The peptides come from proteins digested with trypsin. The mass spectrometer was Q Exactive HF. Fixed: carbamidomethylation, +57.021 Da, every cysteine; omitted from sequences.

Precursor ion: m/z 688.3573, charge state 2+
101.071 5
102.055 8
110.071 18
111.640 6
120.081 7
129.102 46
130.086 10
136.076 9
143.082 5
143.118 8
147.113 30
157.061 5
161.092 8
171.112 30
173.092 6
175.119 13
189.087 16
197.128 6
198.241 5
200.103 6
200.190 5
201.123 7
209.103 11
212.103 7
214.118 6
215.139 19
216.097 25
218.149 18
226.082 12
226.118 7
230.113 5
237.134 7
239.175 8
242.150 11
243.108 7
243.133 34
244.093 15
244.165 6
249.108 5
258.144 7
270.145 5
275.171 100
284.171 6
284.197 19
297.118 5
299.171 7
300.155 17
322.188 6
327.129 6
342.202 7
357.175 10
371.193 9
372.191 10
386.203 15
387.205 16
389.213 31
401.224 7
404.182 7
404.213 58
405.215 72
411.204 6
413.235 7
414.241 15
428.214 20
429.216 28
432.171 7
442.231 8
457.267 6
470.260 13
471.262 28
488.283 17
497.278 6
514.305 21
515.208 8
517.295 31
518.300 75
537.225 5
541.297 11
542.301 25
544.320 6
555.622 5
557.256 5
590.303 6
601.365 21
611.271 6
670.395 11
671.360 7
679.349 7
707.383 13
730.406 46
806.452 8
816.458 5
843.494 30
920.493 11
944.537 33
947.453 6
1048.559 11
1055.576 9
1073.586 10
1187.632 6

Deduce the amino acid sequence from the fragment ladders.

The 2+ precursor ion, m/z 688.3573, has neutral mass 1374.700 Da.

y ladder, read from the C-terminal end, beginning with water plus a proton (19.018):
y1 147.113: +128.095 = K
y2 275.171: +128.058 = Q
y3 389.213: +114.042 = N
y4 488.283: +99.070 = V
y5 601.365: +113.082 = L/I
y6 730.406: +129.041 = E
y7 843.494: +113.088 = L/I
y8 944.537: +101.043 = T
y9 1073.586: +129.049 = E
y10 1187.632: +114.046 = N
Step from the last y ion to MH+: 188.08 = a gap that may be G + M, or S + T (this step gives no order)

b series, N-terminal residue first, counted from a proton (1.007):
b2 189.087: +188.080 = a gap that may be G + M, or S + T (this step gives no order)
b4 432.171: +243.084 = a gap that may be D + Q, or E + N, or G + W (this step gives no order)

What the steps support is <gap 188.080>NETLELVNQK; they leave the rest open. Mass does not tell L from I, so L stands for either.

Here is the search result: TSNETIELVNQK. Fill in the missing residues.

Gap 188.080 -> TS (188.080)
Peptide mass: 1374.699 Da (calculated).

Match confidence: 0.99
Fragment annotation:
Imm-Q: 101.071
Imm-E: 102.055
y1-H2O: 129.102
y1-NH3: 130.086
y1: 147.113
a2: 161.092
b2: 189.087
y2-NH3: 258.144
y2: 275.171
int ELV: 342.202
y3-NH3: 372.191
y3: 389.213
b4: 432.171
int TIEL: 457.267
y4-NH3: 471.262
y4: 488.283
b5-H2O: 515.208
y5: 601.365
precursor-H2O++: 679.349
y6: 730.406
y7: 843.494
y8: 944.537
y9-H2O: 1055.576
y9: 1073.586
y10: 1187.632